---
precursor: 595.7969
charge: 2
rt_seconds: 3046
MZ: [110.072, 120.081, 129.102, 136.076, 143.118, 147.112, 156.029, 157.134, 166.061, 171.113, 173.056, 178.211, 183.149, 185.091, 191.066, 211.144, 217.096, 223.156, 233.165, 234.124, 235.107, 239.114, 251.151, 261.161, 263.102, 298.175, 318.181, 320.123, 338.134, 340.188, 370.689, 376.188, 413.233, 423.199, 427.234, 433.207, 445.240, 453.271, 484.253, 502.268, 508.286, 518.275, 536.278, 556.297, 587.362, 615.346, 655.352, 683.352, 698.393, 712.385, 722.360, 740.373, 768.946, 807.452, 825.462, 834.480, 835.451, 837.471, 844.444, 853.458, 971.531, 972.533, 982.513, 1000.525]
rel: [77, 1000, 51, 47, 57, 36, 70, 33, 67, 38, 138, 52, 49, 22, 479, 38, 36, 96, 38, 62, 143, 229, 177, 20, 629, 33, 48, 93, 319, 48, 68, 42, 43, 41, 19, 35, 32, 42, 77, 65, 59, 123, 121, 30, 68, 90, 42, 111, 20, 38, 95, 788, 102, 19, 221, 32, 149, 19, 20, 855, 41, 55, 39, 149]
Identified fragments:
191.066,y2 +DG
338.134,y3 +F
239.114,b2 +TH
423.199,b4 +PS
536.278,b5 +I
683.352,b6 +F
740.373,b7 +G
370.689,b7(2+)
853.458,b8 +I
427.234,b8(2+)
1000.525,b9 +F
173.056,y2-18
320.123,y3-18
433.207,y4-18
518.275,b5-18
722.360,b7-18
835.451,b8-18
982.513,b9-18
508.286,a5
655.352,a6
712.385,a7
825.462,a8
972.533,a9
143.118,int(GI-28)
171.113,int(GI)
185.091,int(PS)
233.165,int(IF-28)
235.107,int(FD-28)
261.161,int(IF)
263.102,int(FD)
298.175,int(PSI)
318.181,int(IFG)
376.188,int(IFD)
445.240,int(PSIF)
502.268,int(PSIFG)
615.346,int(PSIFGI)
110.072,imm H
120.081,imm F
Suggested sequence: THPSIFGIFDG
Reliability: 99%
Modifications: none
Formula: C56H79N13O16
Calculated mass: 1189.5768 Da
Precursor error: +2.1 ppm
Share of listed intensity explained: 83%
Cleavages seen: 7 of 10
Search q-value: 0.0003
Neutral mass: 1189.579 Da

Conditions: Experimental condition: run type: standard; material: synthetic tryptic peptide pool. Recorded with HCD fragmentation (instrument: Orbitrap Fusion ETD). Origin: chemical peptide synthesis.